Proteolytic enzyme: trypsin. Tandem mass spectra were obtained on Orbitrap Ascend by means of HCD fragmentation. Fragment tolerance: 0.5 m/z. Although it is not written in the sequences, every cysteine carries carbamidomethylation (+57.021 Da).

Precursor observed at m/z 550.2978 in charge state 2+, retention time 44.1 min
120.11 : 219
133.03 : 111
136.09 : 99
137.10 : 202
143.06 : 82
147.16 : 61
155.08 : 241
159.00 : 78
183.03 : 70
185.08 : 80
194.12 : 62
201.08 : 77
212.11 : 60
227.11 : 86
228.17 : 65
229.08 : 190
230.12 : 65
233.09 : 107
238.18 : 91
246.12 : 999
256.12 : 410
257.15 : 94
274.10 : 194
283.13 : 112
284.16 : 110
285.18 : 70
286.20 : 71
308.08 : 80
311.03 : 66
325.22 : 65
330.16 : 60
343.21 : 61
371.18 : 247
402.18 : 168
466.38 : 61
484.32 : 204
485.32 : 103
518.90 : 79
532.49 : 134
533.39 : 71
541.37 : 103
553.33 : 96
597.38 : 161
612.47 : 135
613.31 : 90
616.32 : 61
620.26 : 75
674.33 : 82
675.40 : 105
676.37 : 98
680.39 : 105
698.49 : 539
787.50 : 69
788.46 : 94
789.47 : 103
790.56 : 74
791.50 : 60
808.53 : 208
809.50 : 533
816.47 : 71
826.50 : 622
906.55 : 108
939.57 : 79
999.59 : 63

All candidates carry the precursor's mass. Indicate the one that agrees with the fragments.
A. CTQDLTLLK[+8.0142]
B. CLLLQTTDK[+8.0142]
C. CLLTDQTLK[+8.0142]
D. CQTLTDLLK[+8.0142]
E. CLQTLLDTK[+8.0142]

The answer is E, CLQTLLDTK[+8.0142].

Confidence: confident, 99%
Peak identities: 133.03: a1; 137.10: y1-H2O; 155.08: y1; 238.18: y2-H2O; 246.12: a2; 256.12: y2 or b2-H2O; 274.10: b2; 371.18: y3; 402.18: b3; 466.38: y4-H2O; 484.32: y4; 541.37: precursor-H2O++; 597.38: y5; 616.32: b5; 680.39: y6-H2O; 698.49: y6; 816.47: a7; 826.50: y7; 939.57: y8